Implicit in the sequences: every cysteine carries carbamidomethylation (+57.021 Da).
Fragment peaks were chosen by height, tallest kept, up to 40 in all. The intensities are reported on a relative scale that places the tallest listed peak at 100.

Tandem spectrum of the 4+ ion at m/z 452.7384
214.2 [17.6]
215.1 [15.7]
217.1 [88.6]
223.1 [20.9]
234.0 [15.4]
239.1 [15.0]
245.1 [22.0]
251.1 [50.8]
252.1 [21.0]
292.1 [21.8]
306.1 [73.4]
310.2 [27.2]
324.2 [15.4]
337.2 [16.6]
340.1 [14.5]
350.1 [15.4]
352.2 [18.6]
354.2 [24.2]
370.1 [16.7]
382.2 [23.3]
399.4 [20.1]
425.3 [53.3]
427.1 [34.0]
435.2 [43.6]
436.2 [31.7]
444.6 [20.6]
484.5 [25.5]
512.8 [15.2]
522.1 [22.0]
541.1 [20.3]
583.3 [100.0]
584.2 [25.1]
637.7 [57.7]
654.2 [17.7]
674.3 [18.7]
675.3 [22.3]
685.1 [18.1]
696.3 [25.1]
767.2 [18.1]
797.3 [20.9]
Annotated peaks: {"427.1": "y3", "214.2": "y3 2+", "583.3": "y5", "292.1": "y5 2+", "696.3": "y6", "797.3": "y7", "512.8": "y10 2+", "541.1": "y11 2+", "675.3": "y13 2+", "245.1": "b2", "340.1": "b3-H2O", "217.1": "a2", "484.5": "y9 2+ or y14 3+", "584.2": "y5 M+1"}
Sequence: MIITHMGGGITIGVHDR - 99%
Modified residues: none
Chemical formula: C77H130N24O22S2
Calculated mass: 1806.9233 Da
Error: +0.7 ppm
Intensity explained: 40%
Bonds covered: 8 of 16
From protein: Probable butyrate kinase (buk, P54532)
Protein positions: 184-200
Precursor neutral mass: 1806.924 Da
Stretches of unproven order: M1-I2, I3-T4, H5-M6, G8-I10, G13-V14, H15-R17

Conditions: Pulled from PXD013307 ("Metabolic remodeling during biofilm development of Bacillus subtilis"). Derived from Bacillus subtilis subsp. subtilis NCIB 3610 = ATCC 6051 = DSM 10. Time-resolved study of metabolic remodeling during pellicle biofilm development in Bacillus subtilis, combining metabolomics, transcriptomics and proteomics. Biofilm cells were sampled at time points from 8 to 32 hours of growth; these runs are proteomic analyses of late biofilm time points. Cleavage enzyme: trypsin. Note that fragmentation was by HCD. MS2 resolution: low (0.5 m/z tolerance).